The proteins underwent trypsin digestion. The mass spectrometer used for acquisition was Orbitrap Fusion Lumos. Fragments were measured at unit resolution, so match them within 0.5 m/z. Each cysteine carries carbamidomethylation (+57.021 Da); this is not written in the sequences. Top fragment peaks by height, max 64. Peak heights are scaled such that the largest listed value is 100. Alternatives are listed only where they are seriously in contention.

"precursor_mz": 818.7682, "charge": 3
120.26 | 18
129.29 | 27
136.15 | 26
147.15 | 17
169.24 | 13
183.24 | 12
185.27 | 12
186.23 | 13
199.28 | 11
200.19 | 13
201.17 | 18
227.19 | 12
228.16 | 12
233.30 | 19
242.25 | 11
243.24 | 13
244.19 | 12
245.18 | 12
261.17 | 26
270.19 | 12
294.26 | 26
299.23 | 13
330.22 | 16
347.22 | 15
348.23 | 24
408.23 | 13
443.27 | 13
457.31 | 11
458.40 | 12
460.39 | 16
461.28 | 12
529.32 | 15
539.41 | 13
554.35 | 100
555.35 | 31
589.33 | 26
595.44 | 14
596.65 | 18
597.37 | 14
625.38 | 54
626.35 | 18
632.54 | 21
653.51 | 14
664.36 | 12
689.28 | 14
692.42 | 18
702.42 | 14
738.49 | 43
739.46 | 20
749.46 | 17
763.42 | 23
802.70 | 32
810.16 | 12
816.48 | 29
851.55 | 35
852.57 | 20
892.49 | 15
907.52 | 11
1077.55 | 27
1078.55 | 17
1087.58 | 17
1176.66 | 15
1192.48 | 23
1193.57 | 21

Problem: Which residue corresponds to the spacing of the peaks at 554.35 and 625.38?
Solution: The two peaks differ by 71.03; this matches alanine (A), residue mass 71.04.

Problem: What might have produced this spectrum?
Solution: KITDAYAENADIANLLLAPYFK, probability 99%

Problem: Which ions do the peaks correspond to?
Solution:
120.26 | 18 Imm-F
129.29 | 27 none
136.15 | 26 Imm-Y
147.15 | 17 y1+
169.24 | 13 none
183.24 | 12 none
185.27 | 12 none
186.23 | 13 none
199.28 | 11 none
200.19 | 13 none
201.17 | 18 none
227.19 | 12 none
228.16 | 12 none
233.30 | 19 none
242.25 | 11 b2+
243.24 | 13 none
244.19 | 12 none
245.18 | 12 none
261.17 | 26 none
270.19 | 12 none
294.26 | 26 y2+
299.23 | 13 none
330.22 | 16 none
347.22 | 15 none
348.23 | 24 none
408.23 | 13 none
443.27 | 13 none
457.31 | 11 y3+
458.40 | 12 b4+
460.39 | 16 none
461.28 | 12 none
529.32 | 15 b5+
539.41 | 13 b10++
554.35 | 100 y4+
555.35 | 31 y4+ 13C
589.33 | 26 none
595.44 | 14 none
596.65 | 18 none
597.37 | 14 none
625.38 | 54 y5+
626.35 | 18 y5+ 13C
632.54 | 21 none
653.51 | 14 b12++
664.36 | 12 a6+
689.28 | 14 b13++ or y12++
692.42 | 18 b6+
702.42 | 14 none
738.49 | 43 y6+
739.46 | 20 y6+ 13C
749.46 | 17 none
763.42 | 23 b7+
802.70 | 32 b15++
810.16 | 12 none
816.48 | 29 none
851.55 | 35 y7+
852.57 | 20 y7+ 13C
892.49 | 15 b8+
907.52 | 11 none
1077.55 | 27 b10+
1078.55 | 17 b10+ 13C
1087.58 | 17 none
1176.66 | 15 none
1192.48 | 23 none
1193.57 | 21 none